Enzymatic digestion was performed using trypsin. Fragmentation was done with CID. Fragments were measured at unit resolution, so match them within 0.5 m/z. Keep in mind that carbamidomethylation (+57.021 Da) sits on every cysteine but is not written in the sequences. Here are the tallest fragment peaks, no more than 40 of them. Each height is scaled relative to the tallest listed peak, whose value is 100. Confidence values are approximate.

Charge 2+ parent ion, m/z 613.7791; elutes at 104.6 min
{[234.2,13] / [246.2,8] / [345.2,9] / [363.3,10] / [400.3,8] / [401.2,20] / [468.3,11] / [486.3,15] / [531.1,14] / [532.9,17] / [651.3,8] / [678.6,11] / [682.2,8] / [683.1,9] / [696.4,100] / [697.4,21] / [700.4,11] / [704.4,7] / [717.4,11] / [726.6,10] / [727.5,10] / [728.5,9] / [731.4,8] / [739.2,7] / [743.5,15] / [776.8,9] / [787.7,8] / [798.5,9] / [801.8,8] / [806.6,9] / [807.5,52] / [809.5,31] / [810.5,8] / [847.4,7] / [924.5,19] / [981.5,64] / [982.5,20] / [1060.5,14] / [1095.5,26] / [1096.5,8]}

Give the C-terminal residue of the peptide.
Lysine, i.e. K.

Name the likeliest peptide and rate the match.
MNGDIWFESK (0.99)

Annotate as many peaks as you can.
234.2: y2
363.3: y3
696.4: y5
809.5: y6
924.5: y7
981.5: y8
1095.5: y9
246.2: b2
717.4: b6
345.2: y3-H2O
400.3: b4-H2O
401.2: b4-NH3
700.4: b6-NH3
847.4: b7-NH3
697.4: y5 iso1
810.5: y6 iso1
982.5: y8 iso1
1096.5: y9 iso1

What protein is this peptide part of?
histidine kinase (B9G79_02235, A0A1Z3N4R2, Bdellovibrio bacteriovorus), residues 266 to 275.

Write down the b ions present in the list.
b2 and b6.